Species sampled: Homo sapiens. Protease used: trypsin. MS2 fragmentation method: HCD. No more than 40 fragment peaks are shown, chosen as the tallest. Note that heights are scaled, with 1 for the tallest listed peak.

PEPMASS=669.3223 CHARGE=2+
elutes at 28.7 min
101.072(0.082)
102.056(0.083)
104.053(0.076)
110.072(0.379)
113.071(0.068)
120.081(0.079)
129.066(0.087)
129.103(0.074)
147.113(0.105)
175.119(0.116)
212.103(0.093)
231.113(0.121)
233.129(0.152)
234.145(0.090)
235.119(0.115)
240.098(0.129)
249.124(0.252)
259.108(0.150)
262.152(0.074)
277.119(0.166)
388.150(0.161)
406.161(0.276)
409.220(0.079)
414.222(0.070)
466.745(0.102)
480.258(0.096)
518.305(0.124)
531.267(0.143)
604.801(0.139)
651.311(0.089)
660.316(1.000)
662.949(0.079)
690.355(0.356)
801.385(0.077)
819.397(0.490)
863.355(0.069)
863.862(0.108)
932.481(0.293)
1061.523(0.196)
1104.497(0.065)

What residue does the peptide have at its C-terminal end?
Lysine, symbol K.

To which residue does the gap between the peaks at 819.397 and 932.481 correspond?
Here the gap is 113.084, a match for leucine or isoleucine (L/I) with its residue mass of 113.084.

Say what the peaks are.
147.113 = y1 | 234.145 = y2 | 518.305 = y5 | 690.355 = y7 | 819.397 = y8 | 932.481 = y9 | 466.745 = y9²⁺ | 1061.523 = y10 | 531.267 = y10²⁺ | 604.801 = y11²⁺ | 277.119 = b2 | 406.161 = b3 | 1104.497 = b10 | 129.103 = y1-H2O | 801.385 = y8-H2O | 259.108 = b2-H2O | 388.150 = b3-H2O | 102.056 = a1 | 249.124 = a2 | 660.316 = precursor-H2O²⁺ | 101.072 = int(GA-CO) | 129.066 = int(GA) | 120.081 = Imm-F

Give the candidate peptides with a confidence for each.
EFEIEGDRGASK
Confidence: confident, 99%
Not ruled out: none